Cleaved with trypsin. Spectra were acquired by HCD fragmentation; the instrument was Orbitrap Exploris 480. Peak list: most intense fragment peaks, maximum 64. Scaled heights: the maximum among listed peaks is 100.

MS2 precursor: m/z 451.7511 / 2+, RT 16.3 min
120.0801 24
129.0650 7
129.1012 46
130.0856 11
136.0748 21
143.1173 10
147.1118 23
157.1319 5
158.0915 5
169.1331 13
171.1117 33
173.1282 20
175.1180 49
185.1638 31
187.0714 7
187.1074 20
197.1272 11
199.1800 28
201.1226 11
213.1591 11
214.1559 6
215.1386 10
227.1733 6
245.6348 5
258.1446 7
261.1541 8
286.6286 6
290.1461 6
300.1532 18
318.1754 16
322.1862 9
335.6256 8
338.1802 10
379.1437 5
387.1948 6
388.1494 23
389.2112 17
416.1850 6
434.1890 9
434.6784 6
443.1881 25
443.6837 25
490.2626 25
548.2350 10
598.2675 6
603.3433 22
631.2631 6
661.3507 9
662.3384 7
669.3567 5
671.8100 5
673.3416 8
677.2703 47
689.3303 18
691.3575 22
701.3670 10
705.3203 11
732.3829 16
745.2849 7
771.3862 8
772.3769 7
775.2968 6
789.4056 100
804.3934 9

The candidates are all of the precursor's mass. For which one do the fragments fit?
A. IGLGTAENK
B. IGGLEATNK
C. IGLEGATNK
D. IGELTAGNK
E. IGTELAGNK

D, sequence IGELTAGNK. Matched ions (b and y): 5 for A, 5 for B, 7 for C, 11 for D and 7 for E.

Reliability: 99%
Interpreted peaks: 147.11 y1 +K; 261.15 y2 +N; 318.18 y3 +G; 389.21 y4 +A; 490.26 y5 +T; 245.63 y5^2; 603.34 y6 +L; 732.38 y7 +E; 789.41 y8 +G; 171.11 b2 +IG; 300.15 b3 +E; 129.10 y1-H2O; 130.09 y1-NH3; 772.38 y8-NH3; 143.12 a2